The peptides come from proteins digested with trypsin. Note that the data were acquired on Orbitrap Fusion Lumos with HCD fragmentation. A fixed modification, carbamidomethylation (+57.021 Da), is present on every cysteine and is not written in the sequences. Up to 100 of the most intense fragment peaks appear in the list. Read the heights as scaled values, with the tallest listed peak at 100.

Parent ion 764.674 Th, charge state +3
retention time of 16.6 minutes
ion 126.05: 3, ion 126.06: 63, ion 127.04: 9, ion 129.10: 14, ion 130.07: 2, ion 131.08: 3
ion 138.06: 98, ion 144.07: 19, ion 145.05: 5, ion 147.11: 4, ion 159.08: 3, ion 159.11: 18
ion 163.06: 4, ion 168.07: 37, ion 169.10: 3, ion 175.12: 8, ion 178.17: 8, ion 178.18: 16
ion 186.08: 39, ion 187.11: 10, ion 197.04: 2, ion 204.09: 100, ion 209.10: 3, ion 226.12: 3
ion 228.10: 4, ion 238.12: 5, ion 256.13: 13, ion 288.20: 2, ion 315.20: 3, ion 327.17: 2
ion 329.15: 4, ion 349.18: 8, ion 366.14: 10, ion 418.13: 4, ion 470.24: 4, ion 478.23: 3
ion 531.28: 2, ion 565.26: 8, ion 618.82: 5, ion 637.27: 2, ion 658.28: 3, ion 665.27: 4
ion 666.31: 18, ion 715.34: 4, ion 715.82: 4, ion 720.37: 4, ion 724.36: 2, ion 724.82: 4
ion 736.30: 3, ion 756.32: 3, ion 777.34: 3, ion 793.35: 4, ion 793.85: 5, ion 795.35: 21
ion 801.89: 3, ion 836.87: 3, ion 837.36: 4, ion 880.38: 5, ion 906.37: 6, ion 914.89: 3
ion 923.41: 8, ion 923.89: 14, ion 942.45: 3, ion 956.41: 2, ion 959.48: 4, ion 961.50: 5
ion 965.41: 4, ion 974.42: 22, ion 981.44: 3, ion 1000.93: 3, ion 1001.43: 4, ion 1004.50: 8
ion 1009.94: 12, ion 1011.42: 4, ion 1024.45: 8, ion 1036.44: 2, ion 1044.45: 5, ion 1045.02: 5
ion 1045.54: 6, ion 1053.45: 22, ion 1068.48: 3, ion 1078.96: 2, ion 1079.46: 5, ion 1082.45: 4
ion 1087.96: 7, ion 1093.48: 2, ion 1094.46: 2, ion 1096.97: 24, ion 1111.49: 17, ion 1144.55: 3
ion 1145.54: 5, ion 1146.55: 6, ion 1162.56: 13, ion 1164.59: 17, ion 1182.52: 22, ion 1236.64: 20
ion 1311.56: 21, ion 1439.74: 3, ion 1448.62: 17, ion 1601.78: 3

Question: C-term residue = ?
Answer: Arginine (R).

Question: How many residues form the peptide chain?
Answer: Length: 22 residues.

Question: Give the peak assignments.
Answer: 1096.97: y21++ | 974.42: y18++ | 1182.52: y11+ | 1053.45: y20++ | 1311.56: y12+ | 795.35: y7+ | 666.31: y6+ | 159.11: a2+ | 1448.62: y13+ | 1111.49: y10+ | 923.89: y17++ | 256.13: b3-H2O+ | 1009.94: y19++ | 187.11: b2+ | 175.12: y1+ | 923.41: y8+ | 1024.45: y9+ | 349.18: y3+ | 565.26: y5+ | 1087.96: y21-H2O++ | 906.37: y8-NH3+ | 1044.45: y20-H2O++ | 880.38: y16++ | 793.85: y14++ iso1 | 793.35: y14++ | 724.82: y13++ | 1001.43: y19-NH3++ | 965.41: y18-H2O++ | 981.44: b10+ | 777.34: y7-H2O+ | 169.10: b2-H2O+ | 478.23: y4+ | 914.89: y17-H2O++ | 1000.93: y19-H2O++ | 836.87: y15++ | 327.17: b4-H2O+ | 1094.46: y10-NH3+ | 1093.48: y10-H2O+

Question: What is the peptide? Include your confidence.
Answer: {"VSSATSSSHHEASTQETSESSR": "secure, 99%"}